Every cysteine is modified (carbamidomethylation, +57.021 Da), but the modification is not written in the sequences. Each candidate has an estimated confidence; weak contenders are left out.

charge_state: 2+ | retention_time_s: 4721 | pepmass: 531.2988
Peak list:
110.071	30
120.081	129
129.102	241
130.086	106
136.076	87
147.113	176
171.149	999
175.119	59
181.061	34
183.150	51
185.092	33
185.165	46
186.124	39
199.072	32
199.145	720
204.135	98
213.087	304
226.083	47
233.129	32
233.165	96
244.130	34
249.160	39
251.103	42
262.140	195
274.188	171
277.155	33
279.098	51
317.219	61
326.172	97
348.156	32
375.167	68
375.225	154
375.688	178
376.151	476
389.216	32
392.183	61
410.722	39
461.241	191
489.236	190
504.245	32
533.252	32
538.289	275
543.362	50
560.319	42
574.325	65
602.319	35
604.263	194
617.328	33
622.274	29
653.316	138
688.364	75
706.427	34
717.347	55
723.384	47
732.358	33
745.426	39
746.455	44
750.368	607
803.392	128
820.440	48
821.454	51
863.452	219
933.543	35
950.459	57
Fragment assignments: 147.113 [y1], 262.140 [y2], 375.225 [y3], 538.289 [y4], 653.316 [y5], 750.368 [y6], 375.688 [y6++], 863.452 [y7], 199.145 [b2], 129.102 [y1-H2O], 130.086 [y1-NH3], 244.130 [y2-H2O], 732.358 [y6-H2O], 171.149 [a2], 185.092 [PD-CO internal], 213.087 [PD internal], 249.160 [YL-CO internal], 251.103 [DY-CO internal], 277.155 [YL internal], 279.098 [DY internal], 326.172 [LPD internal], 376.151 [PDY internal], 392.183 [DYL internal], 489.236 [LPDY internal], 604.263 [PDYLD internal], 136.076 [Y immonium]
Peptide call: VVLPDYLDK - high, 99%
PTMs: none; Elemental formula: C50H80N10O15; Calculated mass: 1060.5805 Da; Mass error: +2.4 ppm; Share of listed intensity explained: 72%; Bonds covered: 7 of 8; Organism: Fusobacterium nucleatum; Neutral mass: 1060.583 Da; Order not fixed by the main ion series: none

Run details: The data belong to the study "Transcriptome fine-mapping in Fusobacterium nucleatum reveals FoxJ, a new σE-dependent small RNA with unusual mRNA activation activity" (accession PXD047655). The sample was sourced from Fusobacterium nucleatum subsp. nucleatum ATCC 23726. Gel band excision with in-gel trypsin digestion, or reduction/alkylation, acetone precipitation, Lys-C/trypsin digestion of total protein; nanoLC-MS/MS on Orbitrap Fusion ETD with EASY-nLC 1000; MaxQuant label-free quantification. Sample details: strain: ATCC 23726; material: cells; genome: NZ_CP028109.1. For digestion, trypsin was used. Spectra from Orbitrap Fusion, fragmentation method HCD.